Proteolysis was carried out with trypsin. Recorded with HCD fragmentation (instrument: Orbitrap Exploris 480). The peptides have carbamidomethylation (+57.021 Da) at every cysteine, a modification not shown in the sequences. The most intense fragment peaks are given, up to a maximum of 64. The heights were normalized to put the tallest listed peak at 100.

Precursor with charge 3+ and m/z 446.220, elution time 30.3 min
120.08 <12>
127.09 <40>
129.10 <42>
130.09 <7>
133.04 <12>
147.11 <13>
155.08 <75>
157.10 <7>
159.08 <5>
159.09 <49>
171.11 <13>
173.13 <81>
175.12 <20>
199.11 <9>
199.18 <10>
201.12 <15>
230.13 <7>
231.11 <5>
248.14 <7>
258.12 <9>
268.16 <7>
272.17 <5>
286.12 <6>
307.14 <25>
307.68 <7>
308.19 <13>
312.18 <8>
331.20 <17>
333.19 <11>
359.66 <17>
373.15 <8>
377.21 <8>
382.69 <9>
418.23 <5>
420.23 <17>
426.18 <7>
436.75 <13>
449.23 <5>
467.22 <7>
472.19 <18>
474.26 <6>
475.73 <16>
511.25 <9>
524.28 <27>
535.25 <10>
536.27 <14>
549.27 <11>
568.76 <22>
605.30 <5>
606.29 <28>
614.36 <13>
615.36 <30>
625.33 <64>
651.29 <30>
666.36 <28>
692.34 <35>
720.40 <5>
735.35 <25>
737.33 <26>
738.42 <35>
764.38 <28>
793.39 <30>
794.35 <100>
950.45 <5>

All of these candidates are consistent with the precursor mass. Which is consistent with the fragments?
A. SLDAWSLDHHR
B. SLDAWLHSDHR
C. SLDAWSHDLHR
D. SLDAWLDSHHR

Choose D, SLDAWLDSHHR. Match counts for b and y ions: 10 for A, 10 for B, 9 for C and 12 for D.

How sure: 0.99
Identified fragments:
ion	m/z
imm(W)	159.09
a2	173.13
y1	175.12
b2	201.12
y2	312.18
internal-DAW	373.15
y6^2+	382.69
y3	449.23
y7-NH3^2+	467.22
y7^2+	475.73
y8^2+	511.25
y4	536.27
y9^2+	568.76
y5	651.29
y6	764.38
y7	950.45